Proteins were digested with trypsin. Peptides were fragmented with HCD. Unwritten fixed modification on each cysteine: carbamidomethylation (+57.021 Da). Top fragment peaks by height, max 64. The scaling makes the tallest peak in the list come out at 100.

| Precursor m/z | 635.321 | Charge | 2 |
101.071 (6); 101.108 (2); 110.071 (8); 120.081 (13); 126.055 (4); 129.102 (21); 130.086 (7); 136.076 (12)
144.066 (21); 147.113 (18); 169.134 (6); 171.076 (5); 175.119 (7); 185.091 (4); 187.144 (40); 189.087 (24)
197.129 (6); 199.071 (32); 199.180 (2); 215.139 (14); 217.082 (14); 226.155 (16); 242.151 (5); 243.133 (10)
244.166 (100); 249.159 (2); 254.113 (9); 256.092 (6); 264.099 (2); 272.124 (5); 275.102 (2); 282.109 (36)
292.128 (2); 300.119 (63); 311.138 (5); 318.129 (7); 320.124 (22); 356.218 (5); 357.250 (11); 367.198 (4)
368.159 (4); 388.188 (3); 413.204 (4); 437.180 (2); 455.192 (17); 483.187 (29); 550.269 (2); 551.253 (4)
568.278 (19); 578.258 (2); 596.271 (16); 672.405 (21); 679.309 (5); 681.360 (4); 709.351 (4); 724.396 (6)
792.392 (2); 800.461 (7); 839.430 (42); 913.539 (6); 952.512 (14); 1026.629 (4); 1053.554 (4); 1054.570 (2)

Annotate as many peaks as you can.
244.166  y2
300.119  b3-H2O
839.430  y7
187.144  internal TL-CO
199.071  b2-H2O
483.187  internal N[Deamidated]GFY
189.087  a2
320.124  internal N[Deamidated]GF
129.102  y1-H2O
147.113  y1
226.155  y2-H2O
215.139  internal TL
952.512  y8
217.082  b2
120.081  immonium F
136.076  immonium Y
357.250  y3
318.129  b3
130.086  y1-NH3
197.129  internal TL-H2O
724.396  y6
311.138  internal FY
413.204  b4-H2O
1053.554  y9
368.159  internal GFY
101.108  immonium K

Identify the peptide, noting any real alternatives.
{"DTTLN[Deamidated]GFYIPK": 0.99}

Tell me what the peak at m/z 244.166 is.
The signal at m/z 244.166 corresponds to y2, namely the last 2 residues (PK), charge 1+.

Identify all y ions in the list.
y1, y2, y3, y6, y7, y8 and y9.

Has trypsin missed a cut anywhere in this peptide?
Zero missed sites.